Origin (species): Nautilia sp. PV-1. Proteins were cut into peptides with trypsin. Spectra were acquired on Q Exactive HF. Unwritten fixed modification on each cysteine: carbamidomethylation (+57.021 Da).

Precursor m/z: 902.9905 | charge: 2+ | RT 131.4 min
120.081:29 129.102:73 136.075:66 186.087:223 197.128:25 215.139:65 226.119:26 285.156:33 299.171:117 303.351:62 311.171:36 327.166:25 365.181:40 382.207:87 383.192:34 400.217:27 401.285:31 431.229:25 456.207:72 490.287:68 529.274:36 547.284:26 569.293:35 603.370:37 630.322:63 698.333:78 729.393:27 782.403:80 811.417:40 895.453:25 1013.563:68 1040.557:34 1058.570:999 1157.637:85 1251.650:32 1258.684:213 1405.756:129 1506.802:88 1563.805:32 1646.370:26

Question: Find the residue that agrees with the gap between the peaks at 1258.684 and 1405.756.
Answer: The separation is 147.072, consistent with phenylalanine (F) at residue mass 147.068.

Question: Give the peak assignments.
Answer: y9 1058.570, b2 186.087, y11 1258.684, y12 1405.756, b3 299.171, y13 1506.802, b4-H2O 382.207, y10 1157.637, int(PQTELE) 698.333, y1-H2O 129.102, int(PQTE) 456.207, y4 490.287, int(LT) 215.139, b6-H2O 630.322, y5 603.370, b5-H2O 529.274, int(PQTEL) 569.293, b4-NH3 383.192, y9-H2O 1040.557, Imm-F 120.081, b7-H2O 729.393, b4 400.217, b5 547.284, int(PQ) 226.119, int(VP) 197.128, int(PQT) 327.166

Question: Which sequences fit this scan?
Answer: ANLTFTVPQTELELTK [0.99]

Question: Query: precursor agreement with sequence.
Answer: Taking 902.9882 as the calculated m/z, the error equals +2.6 ppm.